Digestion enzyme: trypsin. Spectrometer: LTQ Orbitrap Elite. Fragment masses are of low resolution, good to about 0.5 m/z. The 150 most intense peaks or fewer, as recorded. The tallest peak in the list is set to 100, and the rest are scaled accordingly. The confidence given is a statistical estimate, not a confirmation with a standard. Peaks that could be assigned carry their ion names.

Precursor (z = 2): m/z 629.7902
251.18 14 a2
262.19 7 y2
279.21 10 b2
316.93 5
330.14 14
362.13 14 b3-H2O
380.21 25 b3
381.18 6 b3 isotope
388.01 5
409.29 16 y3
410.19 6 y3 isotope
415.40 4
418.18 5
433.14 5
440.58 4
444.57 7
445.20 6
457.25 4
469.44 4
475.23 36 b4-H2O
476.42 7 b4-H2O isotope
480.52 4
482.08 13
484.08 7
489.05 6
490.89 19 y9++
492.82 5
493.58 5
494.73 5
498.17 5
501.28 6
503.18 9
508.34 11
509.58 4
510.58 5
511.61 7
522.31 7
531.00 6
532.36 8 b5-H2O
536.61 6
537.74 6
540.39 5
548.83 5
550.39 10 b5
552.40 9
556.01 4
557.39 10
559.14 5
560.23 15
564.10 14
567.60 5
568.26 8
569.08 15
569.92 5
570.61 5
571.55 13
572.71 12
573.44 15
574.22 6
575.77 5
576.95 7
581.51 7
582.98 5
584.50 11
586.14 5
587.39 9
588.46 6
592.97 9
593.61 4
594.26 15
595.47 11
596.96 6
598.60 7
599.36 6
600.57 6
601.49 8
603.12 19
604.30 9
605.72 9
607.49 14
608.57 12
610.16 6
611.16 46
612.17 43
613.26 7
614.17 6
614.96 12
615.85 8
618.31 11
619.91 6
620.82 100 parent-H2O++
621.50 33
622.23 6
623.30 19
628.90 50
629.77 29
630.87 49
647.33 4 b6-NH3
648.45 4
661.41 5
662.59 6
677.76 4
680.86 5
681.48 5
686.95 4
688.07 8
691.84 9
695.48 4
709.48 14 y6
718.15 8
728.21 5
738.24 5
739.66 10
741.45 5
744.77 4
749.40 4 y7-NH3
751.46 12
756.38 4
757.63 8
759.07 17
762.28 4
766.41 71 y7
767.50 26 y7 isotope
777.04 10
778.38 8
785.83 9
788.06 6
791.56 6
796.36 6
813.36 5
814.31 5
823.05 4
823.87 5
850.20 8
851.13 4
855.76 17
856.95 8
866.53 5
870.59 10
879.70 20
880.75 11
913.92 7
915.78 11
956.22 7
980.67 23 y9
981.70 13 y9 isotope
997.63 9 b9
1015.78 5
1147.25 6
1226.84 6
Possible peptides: {"DYTLGNDAFSR": 0.99}
Mods: none
Formula: C54H79N15O20
Precursor mass error: +2.6 ppm
Intensity explained: 27%
Measured neutral mass: 1257.566 Da
Order taken from the database: D1-Y2, N6-A8, S10-R11